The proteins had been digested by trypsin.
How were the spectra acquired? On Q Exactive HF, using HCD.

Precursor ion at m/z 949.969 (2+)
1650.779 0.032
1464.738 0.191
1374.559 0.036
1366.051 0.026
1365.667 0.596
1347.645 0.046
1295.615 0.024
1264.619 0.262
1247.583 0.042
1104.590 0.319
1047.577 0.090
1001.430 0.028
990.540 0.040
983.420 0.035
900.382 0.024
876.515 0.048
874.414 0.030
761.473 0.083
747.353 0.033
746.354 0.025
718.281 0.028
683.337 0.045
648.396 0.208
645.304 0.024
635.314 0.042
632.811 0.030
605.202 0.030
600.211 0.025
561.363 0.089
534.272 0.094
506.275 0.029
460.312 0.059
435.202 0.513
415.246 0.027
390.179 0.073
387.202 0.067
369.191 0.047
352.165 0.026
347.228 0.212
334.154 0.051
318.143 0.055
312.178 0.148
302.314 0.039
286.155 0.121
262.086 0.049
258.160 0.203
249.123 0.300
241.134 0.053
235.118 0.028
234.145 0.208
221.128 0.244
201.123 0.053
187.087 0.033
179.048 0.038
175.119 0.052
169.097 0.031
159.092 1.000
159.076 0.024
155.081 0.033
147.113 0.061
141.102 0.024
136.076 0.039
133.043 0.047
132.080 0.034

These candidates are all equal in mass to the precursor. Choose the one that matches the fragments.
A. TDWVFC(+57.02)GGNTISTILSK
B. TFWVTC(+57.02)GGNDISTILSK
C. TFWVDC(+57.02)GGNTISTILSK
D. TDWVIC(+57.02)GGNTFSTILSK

Which one? B, TFWVTC(+57.02)GGNDISTILSK.

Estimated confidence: 0.99
Fragment assignments: 133.043 immonium C(cam) | 147.113 y_1 | 159.092 immonium W | 201.123 int VT | 221.128 a_2 | 234.145 y_2 | 249.123 b_2 | 258.160 int WV-CO | 262.086 int TC(+57.02) | 286.155 int WV | 334.154 int FW | 347.228 y_3 | 369.191 int WVT-H2O | 387.202 int WVT | 435.202 b_3 | 460.312 y_4 | 506.275 a_4 | 534.272 b_4 | 561.363 y_5 | 632.811 y_12++ | 635.314 b_5 | 648.396 y_6 | 683.337 y_13++ | 761.473 y_7 | 990.540 y_9 | 1047.577 y_10 | 1104.590 y_11 | 1247.583 y_12-NH3 | 1264.619 y_12 | 1347.645 y_13-H2O | 1365.667 y_13 | 1464.738 y_14